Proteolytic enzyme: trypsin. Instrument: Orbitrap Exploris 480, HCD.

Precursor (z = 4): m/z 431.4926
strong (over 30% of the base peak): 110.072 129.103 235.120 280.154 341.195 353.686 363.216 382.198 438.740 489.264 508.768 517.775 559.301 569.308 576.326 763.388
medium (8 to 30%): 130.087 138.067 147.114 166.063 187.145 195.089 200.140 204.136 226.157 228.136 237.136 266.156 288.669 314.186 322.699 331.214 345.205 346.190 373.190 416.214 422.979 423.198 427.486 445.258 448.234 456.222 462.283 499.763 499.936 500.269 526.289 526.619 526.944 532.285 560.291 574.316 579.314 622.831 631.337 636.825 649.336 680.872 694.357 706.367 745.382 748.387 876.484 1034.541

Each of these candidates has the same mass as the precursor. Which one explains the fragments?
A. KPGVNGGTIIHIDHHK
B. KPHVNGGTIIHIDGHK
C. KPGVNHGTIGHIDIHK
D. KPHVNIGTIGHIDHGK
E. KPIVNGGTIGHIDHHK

D - KPHVNIGTIGHIDHGK. Counting the matched b and y ions gives 6 for A, 17 for B, 5 for C, 26 for D and 6 for E.

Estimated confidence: confident
Fragment ions:
147.114 → y1
204.136 → y2
341.195 → y3
456.222 → y4
569.308 → y5
706.367 → y6
353.686 → y6++
763.388 → y7
382.198 → y7++
876.484 → y8
438.740 → y8++
489.264 → y9++
1034.541 → y10
517.775 → y10++
574.316 → y11++
631.337 → y12++
680.872 → y13++
499.936 → y14+++
532.285 → y15+++
226.157 → b2
363.216 → b3
462.283 → b4
576.326 → b5
288.669 → b5++
345.205 → b6++
526.289 → b15+++
129.103 → y1-H2O
130.087 → y1-NH3
745.382 → y7-H2O
373.190 → y7-H2O++
508.768 → y10-H2O++
622.831 → y12-NH3++
346.190 → b3-NH3
445.258 → b4-NH3
559.301 → b5-NH3
280.154 → b5-NH3++
195.089 → internal GH
200.140 → internal NI-CO
228.136 → internal NI
235.120 → internal PH
237.136 → internal HV
423.198 → internal GHID
448.234 → internal PHVN
110.072 → imm. H
500.269 → y14+++ M+1
526.619 → b15+++ M+1